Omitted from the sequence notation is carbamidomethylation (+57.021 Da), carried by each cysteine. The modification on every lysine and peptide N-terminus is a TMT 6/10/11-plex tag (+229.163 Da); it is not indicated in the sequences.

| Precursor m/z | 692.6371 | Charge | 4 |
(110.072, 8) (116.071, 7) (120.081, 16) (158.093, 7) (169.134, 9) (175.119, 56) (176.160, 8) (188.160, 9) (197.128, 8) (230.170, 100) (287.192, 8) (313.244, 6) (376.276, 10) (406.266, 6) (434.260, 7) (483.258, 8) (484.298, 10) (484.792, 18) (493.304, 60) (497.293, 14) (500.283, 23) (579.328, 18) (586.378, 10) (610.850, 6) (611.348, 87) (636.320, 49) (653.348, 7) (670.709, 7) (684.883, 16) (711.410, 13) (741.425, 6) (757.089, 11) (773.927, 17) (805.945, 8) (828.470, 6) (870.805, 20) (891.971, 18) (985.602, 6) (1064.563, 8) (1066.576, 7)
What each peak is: y1 +R (175.119); y4 +PVE (500.283); y6 +QK (985.602); y6++ (493.304); y8++ +GD (579.328); y11++ +FLE (773.927); y14+++ +KLD (711.410); b1 +G (287.192); b2 +F (434.260); b4 +SD (636.320); b5++ +K (497.293); b7++ +LD (611.348); b8++ +F (684.883); b9++ +L (741.425); b10++ +E (805.945); b12++ +GD (891.971); y1-NH3 (158.093); y4-NH3 (483.258); y6-H2O++ (484.298); y6-NH3++ (484.792); a2 (406.266); int(PV-CO) (169.134); int(PV) (197.128); int(DKL) (586.378); imm F (120.081); whole tag (230.170)
First choice: GFSDKLDFLEGDQKPVER
ID confidence: 99%
Modified residues: only the fixed ones; Theoretical neutral mass: 2766.5161 Da; Precursor error: +1.2 ppm; Cleavages seen: 11 of 17; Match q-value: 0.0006; Protein: Probable rRNA-processing protein EBP2 (Ebna1bp2, Q9D903); Precursor neutral mass: 2766.519 Da; Order taken from the database: S3-D4, L6-D7, G11-D12, Q13-K14, P15-E17

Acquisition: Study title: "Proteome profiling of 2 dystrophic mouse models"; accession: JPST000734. The sample is from Mus musculus. The proteins were cleaved with trypsin. Spectra were acquired by HCD fragmentation; the instrument was Q Exactive.